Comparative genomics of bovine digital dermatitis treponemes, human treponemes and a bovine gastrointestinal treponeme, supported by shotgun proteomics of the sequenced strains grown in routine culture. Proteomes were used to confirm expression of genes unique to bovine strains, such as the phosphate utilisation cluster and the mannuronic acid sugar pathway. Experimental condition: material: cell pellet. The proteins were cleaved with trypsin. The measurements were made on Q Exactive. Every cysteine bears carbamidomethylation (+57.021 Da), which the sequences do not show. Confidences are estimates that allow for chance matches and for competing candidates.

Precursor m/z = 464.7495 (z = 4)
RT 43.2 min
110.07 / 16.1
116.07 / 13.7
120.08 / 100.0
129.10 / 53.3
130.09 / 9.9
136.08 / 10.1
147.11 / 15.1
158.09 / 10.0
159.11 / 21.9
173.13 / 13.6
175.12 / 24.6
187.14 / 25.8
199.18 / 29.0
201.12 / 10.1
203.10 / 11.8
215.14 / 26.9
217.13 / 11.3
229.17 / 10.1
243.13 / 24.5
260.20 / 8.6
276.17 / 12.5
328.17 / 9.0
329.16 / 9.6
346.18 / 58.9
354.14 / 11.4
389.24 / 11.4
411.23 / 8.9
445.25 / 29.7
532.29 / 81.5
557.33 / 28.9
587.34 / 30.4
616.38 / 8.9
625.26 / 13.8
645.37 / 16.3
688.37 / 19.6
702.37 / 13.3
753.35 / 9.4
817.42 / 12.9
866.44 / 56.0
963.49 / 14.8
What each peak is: 175.12 y1 +R; 346.18 y3 +GN; 445.25 y4 +V; 532.29 y5 +S; 645.37 y6 +L; 866.44 b8; 963.49 b9 +P; 158.09 y1-NH3; 329.16 y3-NH3; 173.13 internal LS-CO; 187.14 internal TL-CO; 201.12 internal LS; 215.14 internal TL; 354.14 internal DTH; 110.07 imm. H; 120.08 imm. F
Assignment: LKDTHVGDPFTLSVGNR
Estimated probability: 90%
Alternative assignments: none in contention
Mods: none | Chemical formula: C81H130N24O26 | Monoisotopic mass: 1854.9588 Da | Error: +5.4 ppm | Share of listed intensity explained: 56% | Bonds covered: 7 of 16 | Protein: Flagellar motor switch protein FliM (fliM, A0A0B7GXU4) | Order not fixed by the main ion series: L1-D8, F10-T11, G15-N16